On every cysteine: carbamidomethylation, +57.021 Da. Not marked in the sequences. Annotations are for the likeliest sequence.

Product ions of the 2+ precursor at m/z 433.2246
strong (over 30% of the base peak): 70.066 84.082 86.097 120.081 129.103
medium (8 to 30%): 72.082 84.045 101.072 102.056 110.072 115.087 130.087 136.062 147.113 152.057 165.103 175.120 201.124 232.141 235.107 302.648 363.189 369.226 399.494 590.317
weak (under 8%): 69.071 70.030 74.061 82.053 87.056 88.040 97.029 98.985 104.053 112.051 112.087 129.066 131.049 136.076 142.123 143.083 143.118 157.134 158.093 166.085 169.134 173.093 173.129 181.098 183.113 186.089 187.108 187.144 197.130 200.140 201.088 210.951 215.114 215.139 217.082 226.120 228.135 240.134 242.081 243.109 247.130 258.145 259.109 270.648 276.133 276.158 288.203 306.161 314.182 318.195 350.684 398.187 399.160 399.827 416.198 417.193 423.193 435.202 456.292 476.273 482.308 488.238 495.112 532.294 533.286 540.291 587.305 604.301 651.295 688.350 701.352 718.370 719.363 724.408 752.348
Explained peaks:
| m/z | ion |
|---|---|
| 84.045 | Imm-E-18 |
| 84.082 | Imm-K-17 |
| 86.097 | Imm-L/I |
| 87.056 | Imm-N |
| 101.072 | Imm-Q |
| 102.056 | Imm-E |
| 120.081 | Imm-F |
| 129.103 | y1-18 |
| 130.087 | y1-17 |
| 147.113 | y1 |
| 258.145 | y2-18 |
| 259.109 | b2-17 |
| 276.133 | b2 |
| 276.158 | y2 |
| 350.684 | y6-18(2+) |
| 363.189 | y3 |
| 476.273 | y4 |
| 590.317 | y5 |
| 701.352 | y6-17 |
| 718.370 | y6 |
Best hit: FQNISEK (0.99)
Explained intensity: 47%
Taxon: Homo sapiens
Measured neutral mass: 864.435 Da

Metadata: Taxon: Homo sapiens. Sample details: treatment: vehicle (DMSO); time: 7 h; method: label-free. Enzyme: trypsin. Fragmentation technique: HCD.